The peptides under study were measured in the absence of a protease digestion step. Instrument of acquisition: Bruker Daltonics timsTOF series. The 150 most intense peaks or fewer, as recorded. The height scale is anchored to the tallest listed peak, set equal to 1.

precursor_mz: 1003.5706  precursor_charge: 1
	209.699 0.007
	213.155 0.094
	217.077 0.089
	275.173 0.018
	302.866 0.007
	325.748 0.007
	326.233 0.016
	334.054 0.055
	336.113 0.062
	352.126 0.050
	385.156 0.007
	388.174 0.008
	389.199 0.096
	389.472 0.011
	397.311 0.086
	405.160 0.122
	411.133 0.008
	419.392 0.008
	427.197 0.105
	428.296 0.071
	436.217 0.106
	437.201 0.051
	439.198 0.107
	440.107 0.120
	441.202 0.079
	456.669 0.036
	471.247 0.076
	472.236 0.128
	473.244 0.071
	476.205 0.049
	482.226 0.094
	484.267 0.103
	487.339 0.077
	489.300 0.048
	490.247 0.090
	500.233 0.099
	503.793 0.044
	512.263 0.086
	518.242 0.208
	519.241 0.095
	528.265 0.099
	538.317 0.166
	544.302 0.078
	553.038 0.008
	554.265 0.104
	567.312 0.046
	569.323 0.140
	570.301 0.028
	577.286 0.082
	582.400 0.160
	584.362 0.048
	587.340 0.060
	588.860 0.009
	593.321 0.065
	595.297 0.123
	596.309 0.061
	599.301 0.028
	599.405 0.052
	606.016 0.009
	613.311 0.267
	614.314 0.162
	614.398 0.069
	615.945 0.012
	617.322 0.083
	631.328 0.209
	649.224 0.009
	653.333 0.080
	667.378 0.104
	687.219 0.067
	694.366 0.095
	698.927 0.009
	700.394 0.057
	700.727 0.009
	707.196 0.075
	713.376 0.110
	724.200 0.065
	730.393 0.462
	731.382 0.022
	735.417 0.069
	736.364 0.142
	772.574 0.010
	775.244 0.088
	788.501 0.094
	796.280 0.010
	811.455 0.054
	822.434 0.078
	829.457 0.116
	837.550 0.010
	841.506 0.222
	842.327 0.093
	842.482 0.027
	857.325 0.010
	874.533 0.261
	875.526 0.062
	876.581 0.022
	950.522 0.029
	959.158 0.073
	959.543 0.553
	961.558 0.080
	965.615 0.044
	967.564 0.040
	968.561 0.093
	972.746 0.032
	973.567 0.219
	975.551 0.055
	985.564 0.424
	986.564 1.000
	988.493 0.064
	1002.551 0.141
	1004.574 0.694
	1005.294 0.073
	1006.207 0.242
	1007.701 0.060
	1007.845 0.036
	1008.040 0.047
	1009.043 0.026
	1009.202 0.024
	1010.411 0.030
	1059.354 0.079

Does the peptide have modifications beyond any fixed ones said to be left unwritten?
No, nothing to report.

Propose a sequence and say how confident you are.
{"ESSTILVVR": 0.99}

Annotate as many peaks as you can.
p-NH3 at 986.564, b7 at 730.393, p-H2O at 985.564, b6-H2O at 613.311, y8 at 874.533, b6 at 631.328, b5 at 518.242, b6-H2O M+1 at 614.314, y5-NH3 at 582.400, b4 at 405.160, b8 at 829.457, b5-H2O at 500.233, internal-SSTI at 389.199, b5 M+1 at 519.241, a5 at 490.247, b2 at 217.077, y8 M+1 at 875.526, b8-H2O at 811.455, y5 at 599.405